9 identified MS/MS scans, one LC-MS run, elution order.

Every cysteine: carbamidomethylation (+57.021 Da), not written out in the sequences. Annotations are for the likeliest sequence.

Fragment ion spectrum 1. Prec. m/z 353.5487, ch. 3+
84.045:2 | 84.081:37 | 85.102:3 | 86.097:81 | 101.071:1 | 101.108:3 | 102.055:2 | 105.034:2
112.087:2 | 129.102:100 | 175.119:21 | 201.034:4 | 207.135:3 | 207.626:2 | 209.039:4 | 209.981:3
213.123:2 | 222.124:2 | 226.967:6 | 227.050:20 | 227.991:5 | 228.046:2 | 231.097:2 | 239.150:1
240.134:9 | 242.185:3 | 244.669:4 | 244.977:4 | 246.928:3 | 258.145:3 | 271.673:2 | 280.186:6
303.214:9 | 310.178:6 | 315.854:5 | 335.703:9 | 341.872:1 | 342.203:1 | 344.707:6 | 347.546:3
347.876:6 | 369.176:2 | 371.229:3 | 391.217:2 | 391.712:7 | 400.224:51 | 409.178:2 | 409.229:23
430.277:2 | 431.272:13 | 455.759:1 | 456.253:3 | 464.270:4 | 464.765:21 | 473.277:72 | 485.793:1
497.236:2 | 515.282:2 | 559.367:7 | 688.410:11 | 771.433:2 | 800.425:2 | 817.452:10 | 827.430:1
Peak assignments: 84.045 -> immonium E-H2O, 84.081 -> immonium K-NH3, 86.097 -> immonium L/I, 101.071 -> immonium Q, 101.108 -> immonium K, 102.055 -> immonium E, 112.087 -> immonium R-NH3, 175.119 -> y(1), 207.626 -> y(3)-NH3 2+, 240.134 -> KE-H2O internal, 242.185 -> b(2), 258.145 -> KE internal, 271.673 -> y(4)-NH3 2+, 280.186 -> y(4) 2+, 303.214 -> y(2), 315.854 -> y(7) 3+, 335.703 -> y(5)-H2O 2+, 344.707 -> y(5) 2+, 347.546 -> parent-H2O 3+, 347.876 -> parent-NH3 3+, 371.229 -> b(3), 400.224 -> y(6)-H2O 2+, 409.229 -> y(6) 2+, 431.272 -> y(3), 464.270 -> y(7)-H2O 2+, 464.765 -> y(7)-NH3 2+, 473.277 -> y(7) 2+, 515.282 -> KEEK internal, 559.367 -> y(4), 688.410 -> y(5), 800.425 -> y(6)-NH3, 817.452 -> y(6)
Peptide: LKEEKQKR [firm, 99%]
Calculated mass: 1057.6244 Da; Backbone bonds with an ion: 7 of 7; Species: Homo sapiens

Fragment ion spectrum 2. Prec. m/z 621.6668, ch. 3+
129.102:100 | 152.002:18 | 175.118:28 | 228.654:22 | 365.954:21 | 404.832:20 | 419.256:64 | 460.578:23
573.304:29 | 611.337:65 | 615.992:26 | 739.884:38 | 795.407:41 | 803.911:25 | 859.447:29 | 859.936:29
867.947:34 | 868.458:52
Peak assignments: 175.118 -> y(1), 419.256 -> y(7) 2+, 611.337 -> y(11) 2+, 615.992 -> parent-NH3 3+, 739.884 -> y(13) 2+, 795.407 -> y(14)-NH3 2+, 803.911 -> y(14) 2+, 867.947 -> y(15) 2+
Peptide: KQQQEPTGEPSPKRPR [good, 90%]
Calculated mass: 1861.9759 Da; Backbone bonds with an ion: 6 of 15; Species: Homo sapiens

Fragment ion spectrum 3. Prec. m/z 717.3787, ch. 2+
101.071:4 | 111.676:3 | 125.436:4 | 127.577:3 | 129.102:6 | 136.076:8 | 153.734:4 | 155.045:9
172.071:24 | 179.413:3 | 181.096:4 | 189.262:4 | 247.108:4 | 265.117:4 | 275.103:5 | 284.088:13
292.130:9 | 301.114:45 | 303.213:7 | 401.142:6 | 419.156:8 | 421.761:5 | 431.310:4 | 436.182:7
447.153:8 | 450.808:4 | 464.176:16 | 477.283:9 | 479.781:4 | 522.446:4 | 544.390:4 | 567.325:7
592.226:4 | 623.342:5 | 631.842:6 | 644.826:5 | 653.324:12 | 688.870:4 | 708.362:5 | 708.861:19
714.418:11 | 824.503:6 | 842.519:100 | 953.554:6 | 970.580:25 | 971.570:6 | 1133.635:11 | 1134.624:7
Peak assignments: 101.071 -> immonium Q, 129.102 -> y(1)-H2O, 136.076 -> immonium Y, 155.045 -> b(2)-NH3, 172.071 -> b(2), 284.088 -> b(3)-NH3, 292.130 -> YQ internal, 301.114 -> b(3), 303.213 -> y(2), 421.761 -> y(7) 2+, 431.310 -> y(3), 436.182 -> a(4), 447.153 -> b(4)-NH3, 464.176 -> b(4), 477.283 -> y(8)-NH3 2+, 544.390 -> y(4), 567.325 -> y(9) 2+, 592.226 -> b(5), 623.342 -> y(10)-NH3 2+, 631.842 -> y(10) 2+, 688.870 -> y(11) 2+, 708.362 -> parent-H2O 2+, 708.861 -> parent-NH3 2+, 824.503 -> y(7)-H2O, 842.519 -> y(7), 953.554 -> y(8)-NH3, 970.580 -> y(8), 1133.635 -> y(9)
Peptide: GNEYQPSNIKRK [firm, 99%]
Calculated mass: 1432.7423 Da; Backbone bonds with an ion: 8 of 11

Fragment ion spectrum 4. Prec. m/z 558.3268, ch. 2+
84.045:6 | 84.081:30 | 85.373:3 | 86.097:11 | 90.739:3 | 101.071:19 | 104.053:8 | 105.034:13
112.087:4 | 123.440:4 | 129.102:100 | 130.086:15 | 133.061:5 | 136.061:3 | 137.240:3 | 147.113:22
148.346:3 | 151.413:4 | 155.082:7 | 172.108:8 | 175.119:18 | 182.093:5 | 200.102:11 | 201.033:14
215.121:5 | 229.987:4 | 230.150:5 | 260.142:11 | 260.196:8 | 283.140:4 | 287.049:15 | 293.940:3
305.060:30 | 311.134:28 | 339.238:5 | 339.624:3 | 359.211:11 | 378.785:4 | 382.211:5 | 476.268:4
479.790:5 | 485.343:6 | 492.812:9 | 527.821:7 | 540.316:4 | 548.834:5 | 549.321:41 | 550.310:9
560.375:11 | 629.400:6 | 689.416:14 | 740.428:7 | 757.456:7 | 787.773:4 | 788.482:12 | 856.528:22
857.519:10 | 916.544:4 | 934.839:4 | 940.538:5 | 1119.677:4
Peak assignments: 84.045 -> immonium E-H2O, 84.081 -> immonium K-NH3, 86.097 -> immonium L/I, 101.071 -> a(1), 129.102 -> y(1)-H2O, 130.086 -> y(1)-NH3, 147.113 -> y(1), 172.108 -> a(2), 182.093 -> b(2)-H2O, 200.102 -> b(2), 260.196 -> y(2), 311.134 -> b(3)-NH3, 476.268 -> b(9)-H2O 2+, 549.321 -> parent-H2O 2+, 560.375 -> y(5), 689.416 -> y(6), 788.482 -> y(7), 916.544 -> y(8)
Peptide: QAQVEATKLK [firm, 99%]
Calculated mass: 1114.6346 Da; Backbone bonds with an ion: 6 of 9; Species: Homo sapiens

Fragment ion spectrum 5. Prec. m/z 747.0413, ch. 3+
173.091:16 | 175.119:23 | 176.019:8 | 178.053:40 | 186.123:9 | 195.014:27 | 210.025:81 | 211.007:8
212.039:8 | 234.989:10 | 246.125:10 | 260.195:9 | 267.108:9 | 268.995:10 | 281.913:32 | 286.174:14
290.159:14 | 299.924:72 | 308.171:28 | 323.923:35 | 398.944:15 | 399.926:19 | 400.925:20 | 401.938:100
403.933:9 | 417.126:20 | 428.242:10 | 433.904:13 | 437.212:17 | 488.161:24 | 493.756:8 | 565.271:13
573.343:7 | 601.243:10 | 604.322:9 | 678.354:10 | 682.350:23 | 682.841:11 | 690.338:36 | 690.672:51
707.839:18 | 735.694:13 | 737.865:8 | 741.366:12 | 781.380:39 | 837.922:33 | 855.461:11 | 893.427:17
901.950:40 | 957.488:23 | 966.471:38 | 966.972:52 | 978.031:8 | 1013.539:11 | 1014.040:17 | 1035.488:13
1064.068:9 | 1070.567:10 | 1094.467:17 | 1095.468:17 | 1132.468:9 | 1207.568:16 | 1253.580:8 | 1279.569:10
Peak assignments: 175.119 -> y(1), 290.159 -> b(3)-H2O, 308.171 -> b(3), 428.242 -> y(8) 2+, 437.212 -> b(4), 493.756 -> y(9) 2+, 565.271 -> b(5), 678.354 -> b(6), 690.338 -> y(19) 3+, 690.672 -> y(19) 3+ isotope, 707.839 -> y(14) 2+, 741.366 -> parent-NH3 3+, 781.380 -> y(15) 2+, 837.922 -> y(16) 2+, 893.427 -> y(17)-NH3 2+, 901.950 -> y(17) 2+, 966.471 -> y(18) 2+, 966.972 -> y(18) 2+ isotope, 1253.580 -> b(12)
Peptide: GLHEQIFGQGGEMPGEAAVRR [good, 90%]
Calculated mass: 2238.0964 Da; Backbone bonds with an ion: 9 of 20; Species: Homo sapiens

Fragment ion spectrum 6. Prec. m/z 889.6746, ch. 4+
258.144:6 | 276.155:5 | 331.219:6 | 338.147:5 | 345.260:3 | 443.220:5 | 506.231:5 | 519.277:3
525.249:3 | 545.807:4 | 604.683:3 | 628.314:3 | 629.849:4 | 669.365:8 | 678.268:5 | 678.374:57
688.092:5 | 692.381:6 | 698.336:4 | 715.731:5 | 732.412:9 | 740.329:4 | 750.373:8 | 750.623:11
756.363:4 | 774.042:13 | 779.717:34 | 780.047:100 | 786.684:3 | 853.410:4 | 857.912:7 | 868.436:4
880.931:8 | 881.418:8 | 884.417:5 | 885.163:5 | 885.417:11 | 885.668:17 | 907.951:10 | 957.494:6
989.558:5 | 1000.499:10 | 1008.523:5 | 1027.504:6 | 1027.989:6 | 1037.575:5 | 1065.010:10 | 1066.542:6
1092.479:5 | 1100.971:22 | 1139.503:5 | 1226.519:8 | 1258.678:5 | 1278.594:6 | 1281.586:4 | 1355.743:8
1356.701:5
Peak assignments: 258.144 -> y(2)-H2O, 276.155 -> y(2), 545.807 -> y(9) 2+, 629.849 -> y(11) 2+, 669.365 -> y(12)-H2O 2+, 678.374 -> y(12) 2+, 732.412 -> y(6), 740.329 -> b(7), 853.410 -> b(8), 885.163 -> parent-H2O 4+, 885.417 -> parent-NH3 4+, 885.668 -> parent-NH3 4+ isotope, 989.558 -> y(8), 1100.971 -> b(20) 2+, 1226.519 -> b(11), 1258.678 -> y(11), 1278.594 -> y(23)-H2O 2+, 1355.743 -> y(12)
Peptide: [Gln->pyro-Glu]-QKNSGQNLEEDMGQSEQKADPPATEKTLLEEK [good, 90%]
Calculated mass: 3554.6683 Da; Backbone bonds with an ion: 9 of 31; Species: Homo sapiens

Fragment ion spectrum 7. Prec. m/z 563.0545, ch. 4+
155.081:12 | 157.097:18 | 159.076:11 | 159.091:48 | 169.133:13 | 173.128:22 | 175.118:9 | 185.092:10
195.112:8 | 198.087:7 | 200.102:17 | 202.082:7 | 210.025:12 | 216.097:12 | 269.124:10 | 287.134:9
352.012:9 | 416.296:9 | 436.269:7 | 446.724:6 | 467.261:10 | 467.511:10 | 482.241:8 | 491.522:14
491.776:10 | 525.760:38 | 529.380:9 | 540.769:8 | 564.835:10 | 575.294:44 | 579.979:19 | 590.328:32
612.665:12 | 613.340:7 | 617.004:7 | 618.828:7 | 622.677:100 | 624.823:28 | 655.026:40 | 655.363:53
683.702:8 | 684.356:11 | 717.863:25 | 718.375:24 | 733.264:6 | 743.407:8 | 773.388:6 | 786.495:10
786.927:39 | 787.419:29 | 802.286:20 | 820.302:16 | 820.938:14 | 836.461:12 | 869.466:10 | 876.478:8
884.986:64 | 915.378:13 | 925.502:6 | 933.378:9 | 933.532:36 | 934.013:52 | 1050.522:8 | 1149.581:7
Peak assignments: 157.097 -> SP-CO internal, 159.076 -> AS internal, 159.091 -> immonium W, 185.092 -> SP internal, 195.112 -> PP internal, 198.087 -> GAS-H2O internal, 200.102 -> b(3), 216.097 -> GAS internal, 269.124 -> b(4)-H2O, 287.134 -> b(4), 416.296 -> y(3), 529.380 -> y(4), 564.835 -> y(9) 2+, 590.328 -> y(15) 3+, 613.340 -> y(10)-H2O 2+, 622.677 -> y(16) 3+, 655.026 -> y(17) 3+, 655.363 -> y(17) 3+ isotope, 743.407 -> y(12) 2+, 786.495 -> y(6), 786.927 -> y(13) 2+, 836.461 -> y(14) 2+, 876.478 -> y(15)-NH3 2+, 884.986 -> y(15) 2+
Peptide: AGASPPPVSELDRADAWLLRK [firm, 99%]
Calculated mass: 2248.1964 Da; Backbone bonds with an ion: 11 of 20

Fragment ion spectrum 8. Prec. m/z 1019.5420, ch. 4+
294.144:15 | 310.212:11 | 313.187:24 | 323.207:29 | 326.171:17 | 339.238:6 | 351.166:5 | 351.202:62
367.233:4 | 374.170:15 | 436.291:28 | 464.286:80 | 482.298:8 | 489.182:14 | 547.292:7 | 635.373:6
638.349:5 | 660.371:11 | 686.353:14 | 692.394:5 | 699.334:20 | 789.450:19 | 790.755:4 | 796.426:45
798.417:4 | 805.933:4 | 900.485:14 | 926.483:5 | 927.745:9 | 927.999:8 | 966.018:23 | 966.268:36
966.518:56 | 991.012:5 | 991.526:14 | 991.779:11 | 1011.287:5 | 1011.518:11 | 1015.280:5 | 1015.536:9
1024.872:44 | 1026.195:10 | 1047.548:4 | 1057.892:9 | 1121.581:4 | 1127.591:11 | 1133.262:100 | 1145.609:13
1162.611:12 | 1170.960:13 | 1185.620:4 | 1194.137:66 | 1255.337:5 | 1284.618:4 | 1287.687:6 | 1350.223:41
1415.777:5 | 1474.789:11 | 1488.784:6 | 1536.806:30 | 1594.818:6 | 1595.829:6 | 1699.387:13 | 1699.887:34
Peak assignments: 294.144 -> b(3)-H2O, 310.212 -> PVI internal, 313.187 -> PSK internal, 323.207 -> KPP internal, 326.171 -> PEV internal, 351.166 -> b(4)-H2O, 351.202 -> PGPV internal, 367.233 -> GPVI internal, 374.170 -> PFE internal, 464.286 -> PGPVI internal, 547.292 -> b(6)-H2O, 635.373 -> PVIPEV internal, 638.349 -> y(5), 660.371 -> b(7)-H2O, 686.353 -> PFEPSK internal, 699.334 -> PEVPFE internal, 796.426 -> y(21) 3+, 900.485 -> y(24) 3+, 926.483 -> y(16) 2+, 966.018 -> y(35) 4+, 966.268 -> y(35) 4+ isotope, 966.518 -> y(35) 4+ 2nd isotope, 991.012 -> y(17) 2+, 991.526 -> b(19) 2+, 1015.280 -> parent-NH3 4+, 1015.536 -> parent-NH3 4+ isotope, 1024.872 -> y(27) 3+, 1047.548 -> y(18) 2+, 1057.892 -> y(28) 3+, 1133.262 -> y(30) 3+, 1145.609 -> y(20) 2+, 1170.960 -> y(31) 3+, 1185.620 -> y(21)-NH3 2+, 1194.137 -> y(21) 2+, 1255.337 -> y(34) 3+, 1287.687 -> y(35) 3+, 1350.223 -> y(24) 2+, 1536.806 -> y(27) 2+, 1594.818 -> y(13), 1595.829 -> y(13) isotope, 1699.387 -> y(30) 2+, 1699.887 -> y(30) 2+ isotope
Peptide: [Acetyl]-ATPGPVIPEVPFEPSKPPVIEGLSPTVYRNPESFKEK [good, 90%]
Calculated mass: 4074.1354 Da; Backbone bonds with an ion: 14 of 36; Species: Homo sapiens

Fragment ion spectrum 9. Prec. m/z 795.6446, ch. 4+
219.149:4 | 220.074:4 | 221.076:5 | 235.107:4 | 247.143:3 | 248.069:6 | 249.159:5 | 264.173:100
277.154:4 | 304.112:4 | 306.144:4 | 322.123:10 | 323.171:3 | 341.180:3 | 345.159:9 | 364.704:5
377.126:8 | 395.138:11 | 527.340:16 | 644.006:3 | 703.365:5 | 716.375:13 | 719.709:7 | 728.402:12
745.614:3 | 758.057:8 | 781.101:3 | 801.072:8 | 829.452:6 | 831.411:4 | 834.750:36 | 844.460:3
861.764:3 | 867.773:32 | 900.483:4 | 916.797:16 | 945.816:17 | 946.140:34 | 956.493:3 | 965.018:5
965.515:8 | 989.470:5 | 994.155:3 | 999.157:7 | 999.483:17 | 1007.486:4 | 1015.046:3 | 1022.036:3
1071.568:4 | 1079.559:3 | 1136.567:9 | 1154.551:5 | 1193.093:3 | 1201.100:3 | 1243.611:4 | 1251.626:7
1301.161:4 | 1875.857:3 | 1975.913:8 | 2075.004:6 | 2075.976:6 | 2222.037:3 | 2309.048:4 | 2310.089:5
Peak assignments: 219.149 -> FV-CO internal, 220.074 -> CS-CO internal, 235.107 -> SF internal, 247.143 -> FV internal, 248.069 -> CS internal, 264.173 -> y(4) 2+, 345.159 -> b(3), 377.126 -> CSF-H2O internal, 395.138 -> CSF internal, 527.340 -> y(4), 719.709 -> y(18) 3+, 758.057 -> y(19) 3+, 801.072 -> y(20) 3+, 834.750 -> y(21) 3+, 844.460 -> y(7), 867.773 -> y(22) 3+, 900.483 -> y(15) 2+, 916.797 -> y(23) 3+, 945.816 -> y(24) 3+, 956.493 -> y(16)-NH3 2+, 965.018 -> y(16) 2+, 965.515 -> y(16) 2+ isotope, 999.157 -> y(25) 3+, 999.483 -> y(25) 3+ isotope, 1136.567 -> y(19) 2+, 1201.100 -> y(20) 2+, 1251.626 -> y(21) 2+, 1301.161 -> y(22) 2+
Peptide: ALCSFVTEDEVEWMRQAGLLTTDPRVR [good, 90%]
Calculated mass: 3178.5540 Da; Backbone bonds with an ion: 12 of 26; Species: Homo sapiens

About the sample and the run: Organisms in this study: Homo sapiens and Mus musculus. Proteolytic enzyme: trypsin. Mass spectrometer used: Q Exactive.